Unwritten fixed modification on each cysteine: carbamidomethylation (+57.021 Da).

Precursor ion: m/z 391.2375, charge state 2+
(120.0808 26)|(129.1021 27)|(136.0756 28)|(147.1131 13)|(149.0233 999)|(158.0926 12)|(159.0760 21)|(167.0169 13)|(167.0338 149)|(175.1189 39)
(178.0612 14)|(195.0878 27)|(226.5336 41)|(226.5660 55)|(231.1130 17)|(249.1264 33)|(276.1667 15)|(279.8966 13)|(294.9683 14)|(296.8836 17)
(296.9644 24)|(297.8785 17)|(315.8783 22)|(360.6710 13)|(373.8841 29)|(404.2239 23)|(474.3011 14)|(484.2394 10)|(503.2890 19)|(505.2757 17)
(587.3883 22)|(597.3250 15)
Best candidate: GHILSVR
Estimated confidence: 90%
PTMs: none
Molecular formula: C34H60N12O9
Theoretical neutral mass: 780.4606 Da
Matched intensity: 6%
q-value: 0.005
Stretches of unproven order: G1-H2, L4-V6
Explained peaks:
- y1, 175.1189
- b2, 195.0878
- y5, 587.3883
- y4, 474.3011
- y1-NH3, 158.0926

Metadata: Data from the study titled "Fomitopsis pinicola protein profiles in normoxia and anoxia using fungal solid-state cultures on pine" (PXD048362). Origin (species): Fomitopsis pinicola. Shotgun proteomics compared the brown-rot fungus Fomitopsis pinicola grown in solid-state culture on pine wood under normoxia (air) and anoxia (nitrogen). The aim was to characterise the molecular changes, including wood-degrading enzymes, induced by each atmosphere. Digestion of the proteins employed trypsin. Which instrument? Orbitrap Exploris 480.